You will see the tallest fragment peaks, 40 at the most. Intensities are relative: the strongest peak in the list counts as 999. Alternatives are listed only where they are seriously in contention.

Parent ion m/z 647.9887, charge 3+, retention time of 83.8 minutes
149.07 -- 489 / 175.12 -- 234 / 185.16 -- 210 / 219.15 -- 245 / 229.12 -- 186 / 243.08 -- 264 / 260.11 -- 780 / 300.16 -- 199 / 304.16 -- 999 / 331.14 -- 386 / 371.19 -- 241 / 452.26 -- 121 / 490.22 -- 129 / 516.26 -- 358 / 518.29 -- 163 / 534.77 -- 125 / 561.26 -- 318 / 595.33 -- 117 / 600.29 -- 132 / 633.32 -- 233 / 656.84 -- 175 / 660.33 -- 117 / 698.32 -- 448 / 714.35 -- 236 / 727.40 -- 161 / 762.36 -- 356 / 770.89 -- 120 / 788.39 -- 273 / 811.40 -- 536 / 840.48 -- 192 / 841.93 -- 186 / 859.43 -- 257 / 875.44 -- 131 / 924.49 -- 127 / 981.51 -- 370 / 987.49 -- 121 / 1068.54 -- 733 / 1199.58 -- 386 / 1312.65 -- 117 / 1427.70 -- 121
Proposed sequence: MQAALDLMSGILHAADER, very high
Modified residues: none | Calculated monoisotopic mass: 1940.9448 Da | Cleavages seen: 15 of 17 | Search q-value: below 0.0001 | From protein: PCI domain-containing protein (A0A7M6UV03) | Location: 207-224 | Protein's organism: Nasonia vitripennis | Precursor neutral mass: 1940.944 Da
Peak annotations: 175.12 [y1], 229.12 [int(LD)], 243.08 [b2-17], 260.11 [b2], 300.16 [int(ALD)], 304.16 [y2], 331.14 [b3], 371.19 [int(AALD)], 490.22 [y4], 534.77 [y10^2], 561.26 [y5], 600.29 [y11^2], 656.84 [y12^2], 698.32 [y6], 714.35 [y13^2], 770.89 [y14^2], 811.40 [y7], 841.93 [y16^2], 924.49 [y8], 981.51 [y9], 1068.54 [y10], 1199.58 [y11], 1312.65 [y12], 1427.70 [y13]

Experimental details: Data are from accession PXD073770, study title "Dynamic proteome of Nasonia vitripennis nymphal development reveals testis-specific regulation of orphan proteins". The sample analysed here came from Nasonia vitripennis. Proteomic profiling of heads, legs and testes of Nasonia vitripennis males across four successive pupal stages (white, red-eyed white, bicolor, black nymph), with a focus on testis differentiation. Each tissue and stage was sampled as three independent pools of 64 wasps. The peptides result from digestion with trypsin. MS used: Q Exactive HF.